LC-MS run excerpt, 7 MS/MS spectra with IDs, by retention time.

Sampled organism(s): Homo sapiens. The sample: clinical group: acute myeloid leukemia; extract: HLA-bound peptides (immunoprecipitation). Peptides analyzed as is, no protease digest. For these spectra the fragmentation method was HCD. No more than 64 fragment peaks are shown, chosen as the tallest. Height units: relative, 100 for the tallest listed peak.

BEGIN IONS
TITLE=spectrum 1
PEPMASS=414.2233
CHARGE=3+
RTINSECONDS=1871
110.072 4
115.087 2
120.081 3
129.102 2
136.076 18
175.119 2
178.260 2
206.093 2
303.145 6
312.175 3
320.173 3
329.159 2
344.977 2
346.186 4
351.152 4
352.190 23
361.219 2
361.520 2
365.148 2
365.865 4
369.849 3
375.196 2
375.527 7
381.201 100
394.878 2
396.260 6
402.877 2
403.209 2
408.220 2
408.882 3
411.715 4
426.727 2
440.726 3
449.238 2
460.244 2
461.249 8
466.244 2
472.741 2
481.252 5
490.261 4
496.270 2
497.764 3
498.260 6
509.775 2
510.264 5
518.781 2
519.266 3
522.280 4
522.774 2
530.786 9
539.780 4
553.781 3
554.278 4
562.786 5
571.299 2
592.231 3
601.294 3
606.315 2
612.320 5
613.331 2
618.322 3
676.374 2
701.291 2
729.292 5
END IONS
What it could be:
1) YRFRQERSV [high, 99%]
Chemical formula: C54H85N19O15
Labelled peaks: imm. F 120.081; imm. Y 136.076; b2-NH3 303.145; b4++ 312.175; b2 320.173; y3 361.219; precursor-H2O+++ 408.220; b6++ 440.726; y7++ 461.249; y4 490.261; b7-H2O++ 509.775; b7-NH3++ 510.264; b7++ 518.781; y8-NH3++ 530.786; b8-NH3++ 553.781; b8-NH3++ M+1 554.278; y5-NH3 601.294; b4-NH3 606.315; y5 618.322

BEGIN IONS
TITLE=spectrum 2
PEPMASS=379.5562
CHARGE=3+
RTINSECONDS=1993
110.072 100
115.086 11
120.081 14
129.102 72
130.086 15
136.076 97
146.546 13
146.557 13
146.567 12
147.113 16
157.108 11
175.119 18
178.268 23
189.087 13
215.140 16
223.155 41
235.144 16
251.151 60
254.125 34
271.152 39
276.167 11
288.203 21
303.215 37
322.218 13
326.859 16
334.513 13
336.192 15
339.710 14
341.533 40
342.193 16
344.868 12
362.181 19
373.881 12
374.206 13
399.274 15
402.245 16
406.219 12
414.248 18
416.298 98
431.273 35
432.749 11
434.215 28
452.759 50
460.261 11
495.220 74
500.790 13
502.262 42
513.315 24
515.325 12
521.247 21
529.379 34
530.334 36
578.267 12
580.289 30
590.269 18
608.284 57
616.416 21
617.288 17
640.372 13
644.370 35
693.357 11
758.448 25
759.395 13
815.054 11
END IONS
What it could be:
1) NRYSSLKRL [high, 99%]
Chemical formula: C49H85N17O14
Labelled peaks: imm. Y 136.076; b2-NH3 254.125; b2 271.152; y2 288.203; precursor-NH3+++ 373.881; y3-NH3 399.274; a3 406.219; y3 416.298; b3 434.215; b4 521.247; y4 529.379; b5-H2O 590.269; b5 608.284; y5 616.416

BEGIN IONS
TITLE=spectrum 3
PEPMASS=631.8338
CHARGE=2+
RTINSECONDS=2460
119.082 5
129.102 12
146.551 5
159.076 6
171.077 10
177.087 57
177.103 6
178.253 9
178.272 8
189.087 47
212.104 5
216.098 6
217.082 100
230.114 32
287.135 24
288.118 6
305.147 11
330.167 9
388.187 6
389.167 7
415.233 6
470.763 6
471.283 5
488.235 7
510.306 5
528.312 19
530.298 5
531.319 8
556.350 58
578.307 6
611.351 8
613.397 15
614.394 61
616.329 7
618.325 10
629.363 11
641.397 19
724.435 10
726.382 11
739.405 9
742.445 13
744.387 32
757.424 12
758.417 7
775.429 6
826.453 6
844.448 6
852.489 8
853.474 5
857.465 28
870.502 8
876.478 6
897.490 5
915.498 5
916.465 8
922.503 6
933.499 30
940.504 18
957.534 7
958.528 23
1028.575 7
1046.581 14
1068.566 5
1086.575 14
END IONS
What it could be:
1) SEIGTKQITQSA [high, 99%]
Chemical formula: C52H91N15O21
Labelled peaks: y2-H2O 159.076; y2 177.087; a2 189.087; int(TQ-H2O) 212.104; int(QS) 216.098; b2 217.082; int(TQ) 230.114; y3-H2O 287.135; y3-NH3 288.118; y3 305.147; b3 330.167; y4-H2O 388.187; y4-NH3 389.167; int(GTKQ) 415.233; b9-H2O++ 470.763; b5 488.235; b11-H2O++ 578.307; b6 616.329; b7-H2O 726.382; b7 744.387; y7-H2O 757.424; y7 775.429; b8 857.465; y8 876.478; y9-H2O 915.498; y9-NH3 916.465; y9 933.499; b9-H2O 940.504; b9 958.528; y10-H2O 1028.575; y10 1046.581; b10-H2O 1068.566; b10 1086.575

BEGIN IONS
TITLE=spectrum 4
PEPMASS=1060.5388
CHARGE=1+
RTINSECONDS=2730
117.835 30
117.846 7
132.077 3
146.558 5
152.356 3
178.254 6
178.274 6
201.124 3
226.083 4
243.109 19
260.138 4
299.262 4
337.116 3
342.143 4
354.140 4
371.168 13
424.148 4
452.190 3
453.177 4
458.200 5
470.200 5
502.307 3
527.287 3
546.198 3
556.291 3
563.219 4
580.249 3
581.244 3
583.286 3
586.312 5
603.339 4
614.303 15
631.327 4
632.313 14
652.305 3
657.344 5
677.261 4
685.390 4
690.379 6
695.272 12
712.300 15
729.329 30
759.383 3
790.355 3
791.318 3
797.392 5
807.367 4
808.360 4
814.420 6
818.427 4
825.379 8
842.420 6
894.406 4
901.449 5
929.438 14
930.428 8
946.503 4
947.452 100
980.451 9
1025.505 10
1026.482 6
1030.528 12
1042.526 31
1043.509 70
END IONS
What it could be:
1) NQQSRDLSL [high, 99%]
Chemical formula: C42H73N15O17
Labelled peaks: y2-H2O 201.124; b2 243.109; b3 371.168; b4 458.200; y5-NH3 586.312; y5 603.339; b5 614.303; y6 690.379; b6-NH3 712.300; b6 729.329; a7 814.420; y7 818.427; b7-NH3 825.379; b7 842.420; a8 901.449; b8 929.438; y8 946.503; precursor-H2O 1042.526; precursor-NH3 1043.509

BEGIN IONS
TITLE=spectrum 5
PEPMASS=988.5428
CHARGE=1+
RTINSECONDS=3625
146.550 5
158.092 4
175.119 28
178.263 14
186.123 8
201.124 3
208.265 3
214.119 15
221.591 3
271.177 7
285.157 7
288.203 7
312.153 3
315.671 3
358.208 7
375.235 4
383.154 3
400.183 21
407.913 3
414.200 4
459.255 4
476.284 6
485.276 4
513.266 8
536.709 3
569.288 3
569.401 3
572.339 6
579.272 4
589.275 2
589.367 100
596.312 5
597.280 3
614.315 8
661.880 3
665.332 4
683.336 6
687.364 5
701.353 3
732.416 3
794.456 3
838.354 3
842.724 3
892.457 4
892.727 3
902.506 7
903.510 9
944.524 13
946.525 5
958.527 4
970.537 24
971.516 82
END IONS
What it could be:
1) NVADLTSLR [high, 99%]
Chemical formula: C41H73N13O15
Labelled peaks: y1 175.119; a2 186.123; int(SL) 201.124; b2 214.119; b3 285.157; y2 288.203; y3 375.235; b4-NH3 383.154; b4 400.183; y4-NH3 459.255; y4 476.284; a5 485.276; b5 513.266; y5-NH3 572.339; y5 589.367; b6 614.315; b7-H2O 683.336; y6-NH3 687.364; b7 701.353; precursor-H2O 970.537; precursor-NH3 971.516

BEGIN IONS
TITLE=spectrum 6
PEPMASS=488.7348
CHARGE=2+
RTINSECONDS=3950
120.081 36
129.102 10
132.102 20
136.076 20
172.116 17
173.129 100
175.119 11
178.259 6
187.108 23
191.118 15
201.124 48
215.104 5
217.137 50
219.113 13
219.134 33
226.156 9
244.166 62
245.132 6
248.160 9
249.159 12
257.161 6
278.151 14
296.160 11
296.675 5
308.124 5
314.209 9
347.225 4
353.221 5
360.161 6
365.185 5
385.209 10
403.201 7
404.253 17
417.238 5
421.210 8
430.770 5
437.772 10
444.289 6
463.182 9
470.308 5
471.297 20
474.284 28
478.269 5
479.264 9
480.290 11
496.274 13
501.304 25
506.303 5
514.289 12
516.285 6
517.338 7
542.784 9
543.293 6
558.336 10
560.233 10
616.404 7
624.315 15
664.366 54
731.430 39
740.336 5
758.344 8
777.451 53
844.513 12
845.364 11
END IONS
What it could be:
1) FAEDPPTSL [high, 99%]
Chemical formula: C44H65N9O16
Labelled peaks: imm. F 120.081; y1 132.102; a2 191.118; y2-H2O 201.124; b2 219.113; y2 219.134; int(PPT-H2O) 278.151; int(PPT) 296.160; y4 417.238; b4 463.182; y5-H2O 496.274; y5 514.289; b5 560.233; b7-H2O 740.336; b7 758.344; b8 845.364

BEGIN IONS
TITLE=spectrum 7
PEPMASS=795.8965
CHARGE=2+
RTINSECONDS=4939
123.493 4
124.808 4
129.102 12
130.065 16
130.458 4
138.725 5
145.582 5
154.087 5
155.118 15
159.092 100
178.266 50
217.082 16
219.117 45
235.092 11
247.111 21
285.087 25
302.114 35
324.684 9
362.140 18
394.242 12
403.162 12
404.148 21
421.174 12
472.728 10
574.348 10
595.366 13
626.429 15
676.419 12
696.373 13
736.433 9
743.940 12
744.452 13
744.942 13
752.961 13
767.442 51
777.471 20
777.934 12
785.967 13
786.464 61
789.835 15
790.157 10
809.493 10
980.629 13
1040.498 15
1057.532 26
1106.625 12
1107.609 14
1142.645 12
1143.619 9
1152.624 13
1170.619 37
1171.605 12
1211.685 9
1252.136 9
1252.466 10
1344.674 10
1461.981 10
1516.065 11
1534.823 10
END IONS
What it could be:
1) M(+15.99)VDSKPVNLGLWDT [fairly high, 90%]
Chemical formula: C70H111N17O23S
Labelled peaks: imm. W 159.092; y2-H2O 217.082; a2 219.117; y2 235.092; b2 247.111; b3 362.140; y3-H2O 403.162; y3 421.174; b10-NH3 1040.498; b10 1057.532; b11-CH4SO 1106.625; b11 1170.619; y12 1344.674